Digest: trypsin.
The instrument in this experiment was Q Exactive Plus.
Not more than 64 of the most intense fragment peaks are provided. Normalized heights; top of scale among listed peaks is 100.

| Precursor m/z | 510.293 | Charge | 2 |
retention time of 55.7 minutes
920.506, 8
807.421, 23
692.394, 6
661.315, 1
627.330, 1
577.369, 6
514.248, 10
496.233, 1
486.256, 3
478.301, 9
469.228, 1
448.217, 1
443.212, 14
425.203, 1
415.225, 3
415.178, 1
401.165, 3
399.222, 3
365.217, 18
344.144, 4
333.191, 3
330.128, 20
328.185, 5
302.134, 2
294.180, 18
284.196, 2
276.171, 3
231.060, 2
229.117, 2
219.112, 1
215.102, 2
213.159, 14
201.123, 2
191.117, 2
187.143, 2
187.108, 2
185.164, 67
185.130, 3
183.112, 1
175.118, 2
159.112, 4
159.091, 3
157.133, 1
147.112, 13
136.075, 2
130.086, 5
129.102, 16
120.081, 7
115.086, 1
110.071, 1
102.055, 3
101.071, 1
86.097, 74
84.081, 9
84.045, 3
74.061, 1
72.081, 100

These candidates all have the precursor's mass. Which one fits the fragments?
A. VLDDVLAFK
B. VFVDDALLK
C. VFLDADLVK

Option A: VLDDVLAFK. In terms of matched b and y ions, the counts are 11 for A, 2 for B and 3 for C.

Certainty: secure, 99%
Ions assigned: [(147.112, "y1+"), (294.180, "y2+"), (365.217, "y3+"), (478.301, "y4+"), (577.369, "y5+"), (692.394, "y6+"), (807.421, "y7+"), (920.506, "y8+"), (213.159, "b2+"), (328.185, "b3+"), (443.212, "b4+"), (129.102, "y1-H2O+"), (130.086, "y1-NH3+"), (276.171, "y2-H2O+"), (425.203, "b4-H2O+"), (185.164, "a2+"), (187.108, "DV-CO internal"), (191.117, "AF-CO internal"), (201.123, "LD-CO internal"), (215.102, "DV internal"), (219.112, "AF internal"), (229.117, "LD internal"), (231.060, "DD internal"), (284.196, "VLA internal"), (330.128, "DDV internal"), (344.144, "LDD internal"), (399.222, "DVLA internal"), (72.081, "immonium V"), (84.081, "immonium K-NH3"), (86.097, "immonium L/I"), (120.081, "immonium F")]